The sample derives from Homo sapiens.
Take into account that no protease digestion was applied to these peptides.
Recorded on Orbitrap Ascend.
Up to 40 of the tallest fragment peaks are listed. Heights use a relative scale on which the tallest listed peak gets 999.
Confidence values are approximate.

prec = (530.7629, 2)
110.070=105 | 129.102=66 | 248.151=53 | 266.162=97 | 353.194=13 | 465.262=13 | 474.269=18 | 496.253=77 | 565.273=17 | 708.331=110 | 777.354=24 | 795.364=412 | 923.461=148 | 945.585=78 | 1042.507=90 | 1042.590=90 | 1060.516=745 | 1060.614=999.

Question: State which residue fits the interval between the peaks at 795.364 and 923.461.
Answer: Here the gap is 128.097, a match for lysine (K) with its residue mass of 128.095.

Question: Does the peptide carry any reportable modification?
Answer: No, none.

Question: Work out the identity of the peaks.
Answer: [(496.253, "y4+"), (708.331, "y6+"), (795.364, "y7+"), (923.461, "y8+"), (266.162, "b2+"), (353.194, "b3+"), (565.273, "b5+"), (777.354, "y7-H2O+"), (248.151, "b2-H2O+"), (1060.516, "precursor+"), (110.070, "H immonium")]

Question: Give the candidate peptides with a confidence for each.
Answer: HKSPDGRTY
Certainty: 99%

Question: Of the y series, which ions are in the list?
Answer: y4, y6, y7 and y8.

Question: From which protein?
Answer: Pre-mRNA-processing factor 40 homolog A (PRPF40A, O75400), residues 149 to 157.

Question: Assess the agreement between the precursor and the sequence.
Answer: Using the theoretical m/z of 530.7622, one obtains an error of +1.4 ppm.

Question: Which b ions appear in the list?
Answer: b2, b3 and b5.